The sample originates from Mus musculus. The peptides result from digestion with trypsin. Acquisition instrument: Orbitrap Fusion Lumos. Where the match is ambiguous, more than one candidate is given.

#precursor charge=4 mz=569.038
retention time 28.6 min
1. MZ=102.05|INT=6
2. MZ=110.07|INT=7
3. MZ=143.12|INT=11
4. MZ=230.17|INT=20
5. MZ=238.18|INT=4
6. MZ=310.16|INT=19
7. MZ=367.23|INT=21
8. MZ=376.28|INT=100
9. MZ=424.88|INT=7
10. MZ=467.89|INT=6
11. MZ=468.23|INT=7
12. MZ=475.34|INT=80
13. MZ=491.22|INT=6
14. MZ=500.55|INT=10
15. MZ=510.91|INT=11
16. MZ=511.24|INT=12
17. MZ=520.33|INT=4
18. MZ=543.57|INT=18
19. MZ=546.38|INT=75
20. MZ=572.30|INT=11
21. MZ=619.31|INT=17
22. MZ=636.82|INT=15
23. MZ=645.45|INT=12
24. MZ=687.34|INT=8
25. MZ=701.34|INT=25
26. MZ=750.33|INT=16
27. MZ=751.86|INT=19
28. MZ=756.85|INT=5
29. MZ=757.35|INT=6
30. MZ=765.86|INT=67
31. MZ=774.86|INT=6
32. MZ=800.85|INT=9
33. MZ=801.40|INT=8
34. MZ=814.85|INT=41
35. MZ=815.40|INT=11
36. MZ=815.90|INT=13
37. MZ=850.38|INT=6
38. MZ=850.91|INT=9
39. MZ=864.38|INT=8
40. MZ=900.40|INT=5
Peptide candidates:
  (tmt)-HHDLGRES(ph)EEEVAVK(tmt)	99%
Modified residues: a TMT 6/10/11-plex tag on the N-terminus, phosphorylation on S8 and a TMT 6/10/11-plex tag on K15; Elemental formula: C88[13C]8H156N25[15N]2O34P; Calculated monoisotopic mass: 2272.1255 Da; Share of listed intensity explained: 82%; Source protein: Histidine rich calcium binding protein (Hrc, G5E8J6); Position in protein: 414-428; Measured neutral mass: 2272.123 Da; Termini: one end was not made by the enzyme
Fragment matches:
376.28 → y1
475.34 → y2
238.18 → y2++
546.38 → y3
645.45 → y4
367.23 → b1
619.31 → b3
310.16 → b3++
750.33 → b10++
500.55 → b10+++
814.85 → b11++
543.57 → b11+++
864.38 → b12++
572.30 → b8-H3PO4++
636.82 → b9-H3PO4++
701.34 → b10-H3PO4++
765.86 → b11-H3PO4++
815.40 → b12-H3PO4++
850.91 → b13-H3PO4++
102.05 → immonium E
110.07 → immonium H
230.17 → whole tag
815.90 → b12-H3PO4++ isotope